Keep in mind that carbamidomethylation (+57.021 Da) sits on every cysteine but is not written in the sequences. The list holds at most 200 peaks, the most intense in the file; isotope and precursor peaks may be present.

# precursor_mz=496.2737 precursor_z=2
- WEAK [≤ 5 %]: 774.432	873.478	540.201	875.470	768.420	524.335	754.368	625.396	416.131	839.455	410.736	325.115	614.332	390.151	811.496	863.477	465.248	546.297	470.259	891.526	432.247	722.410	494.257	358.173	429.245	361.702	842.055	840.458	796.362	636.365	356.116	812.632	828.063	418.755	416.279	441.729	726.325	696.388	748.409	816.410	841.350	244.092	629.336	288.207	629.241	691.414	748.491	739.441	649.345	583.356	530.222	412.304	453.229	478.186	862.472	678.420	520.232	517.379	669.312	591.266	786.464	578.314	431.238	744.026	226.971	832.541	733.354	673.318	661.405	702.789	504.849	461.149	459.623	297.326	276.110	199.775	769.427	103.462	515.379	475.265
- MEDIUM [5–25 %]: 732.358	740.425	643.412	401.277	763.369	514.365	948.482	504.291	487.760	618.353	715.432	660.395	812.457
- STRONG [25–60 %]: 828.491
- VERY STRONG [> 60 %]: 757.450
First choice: YANELLLR, very strong, 99%
Elemental formula: C45H74N12O13 | Calculated mass: 990.5498 Da | Mass error: -17.1 ppm | Explained intensity: 54% | Bonds covered: 6 of 7 | Protein: Peptidase M24 domain-containing protein (PDIGIT_LOCUS8047, A0A9W4XVT3) | Protein's organism: Periconia digitata | Precursor neutral mass: 990.533 Da | Termini: one end was not made by the enzyme | Residues the ladder does not order: L7-R8
Assignments: 244.092 int. NE, 288.207 y(2), 401.277 y(3), 470.259 int. NELL, 478.186 b(4), 487.760 precursor-NH3++, 514.365 y(4), 591.266 b(5), 625.396 y(5)-H2O, 643.412 y(5), 739.441 y(6)-H2O, 740.425 y(6)-NH3, 757.450 y(6), 828.491 y(7)

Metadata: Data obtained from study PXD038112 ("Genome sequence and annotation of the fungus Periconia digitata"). The sample under study is from Periconia digitata. The sample: strain: Y3 (CNCM I-4278); material: mycelium. The sample was digested using trypsin. Run on timsTOF Pro.